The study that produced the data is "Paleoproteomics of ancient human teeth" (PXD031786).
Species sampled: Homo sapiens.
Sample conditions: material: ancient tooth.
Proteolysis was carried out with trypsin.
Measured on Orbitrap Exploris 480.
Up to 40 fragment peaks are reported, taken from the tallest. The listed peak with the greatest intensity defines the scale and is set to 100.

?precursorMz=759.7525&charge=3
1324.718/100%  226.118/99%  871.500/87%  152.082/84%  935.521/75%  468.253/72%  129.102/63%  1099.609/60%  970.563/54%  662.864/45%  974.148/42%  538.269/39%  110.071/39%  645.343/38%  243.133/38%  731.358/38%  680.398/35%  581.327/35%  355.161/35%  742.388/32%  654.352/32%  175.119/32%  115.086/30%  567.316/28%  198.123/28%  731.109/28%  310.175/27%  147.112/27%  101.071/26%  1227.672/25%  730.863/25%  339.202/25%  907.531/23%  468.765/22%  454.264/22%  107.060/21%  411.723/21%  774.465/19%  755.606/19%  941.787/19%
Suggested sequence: [Acetyl]-HPIKHQGLPQEVLNENLLR (0.30)
Measured neutral mass: 2276.236 Da
Annotation: 1324.72 y11+, 226.12 PQ internal, 871.50 y7+, 152.08 a1+, 935.52 b8-H2O+, 1099.61 y9+, 970.56 y8+, 662.86 y11++, 110.07 H immonium, 645.34 b11-H2O++, 355.16 PQE internal, 654.35 b11++, 175.12 y1+, 567.32 PQEVL internal, 198.12 PQ-CO internal, 101.07 Q immonium, 1227.67 y10+, 339.20 LPQ internal, 411.72 b7-H2O++